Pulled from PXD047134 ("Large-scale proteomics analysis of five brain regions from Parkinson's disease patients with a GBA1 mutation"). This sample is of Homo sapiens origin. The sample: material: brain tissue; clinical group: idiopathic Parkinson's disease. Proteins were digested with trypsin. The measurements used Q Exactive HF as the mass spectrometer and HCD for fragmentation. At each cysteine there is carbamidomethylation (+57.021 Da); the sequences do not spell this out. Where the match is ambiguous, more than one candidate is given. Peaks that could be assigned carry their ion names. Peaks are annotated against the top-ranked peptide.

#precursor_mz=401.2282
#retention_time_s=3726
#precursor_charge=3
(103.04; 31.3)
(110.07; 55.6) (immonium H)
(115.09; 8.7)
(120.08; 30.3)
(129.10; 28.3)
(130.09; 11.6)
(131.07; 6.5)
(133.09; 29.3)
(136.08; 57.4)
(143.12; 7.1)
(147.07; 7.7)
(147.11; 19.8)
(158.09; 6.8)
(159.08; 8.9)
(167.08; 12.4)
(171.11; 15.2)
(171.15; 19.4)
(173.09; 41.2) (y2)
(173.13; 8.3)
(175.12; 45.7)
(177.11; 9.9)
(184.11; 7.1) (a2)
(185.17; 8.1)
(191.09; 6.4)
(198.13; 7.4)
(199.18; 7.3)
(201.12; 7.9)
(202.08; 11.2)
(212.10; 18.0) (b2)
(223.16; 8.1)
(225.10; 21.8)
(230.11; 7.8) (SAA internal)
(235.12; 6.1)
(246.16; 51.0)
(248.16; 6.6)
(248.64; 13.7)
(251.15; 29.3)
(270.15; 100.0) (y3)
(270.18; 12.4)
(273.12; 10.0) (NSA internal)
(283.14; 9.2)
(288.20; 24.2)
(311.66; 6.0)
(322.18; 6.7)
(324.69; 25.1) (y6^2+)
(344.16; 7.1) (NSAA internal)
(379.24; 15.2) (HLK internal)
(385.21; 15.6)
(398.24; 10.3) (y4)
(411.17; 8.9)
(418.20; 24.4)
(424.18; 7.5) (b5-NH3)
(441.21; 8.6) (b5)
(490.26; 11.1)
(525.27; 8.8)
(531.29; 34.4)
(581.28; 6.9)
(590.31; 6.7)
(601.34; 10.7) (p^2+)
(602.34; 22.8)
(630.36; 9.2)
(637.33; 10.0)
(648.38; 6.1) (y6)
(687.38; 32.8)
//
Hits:
1. PNSAAIHLKPPG (98%)
Calculated mass: 1200.6615 Da
Mass error: +1.1 ppm
Share of listed intensity explained: 29%
Backbone bonds with an ion: 6 of 11
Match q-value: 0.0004
Source protein: PHD finger protein 24 (PHF24, Q9UPV7)
Protein positions: 389-400
Observed mass: 1200.663 Da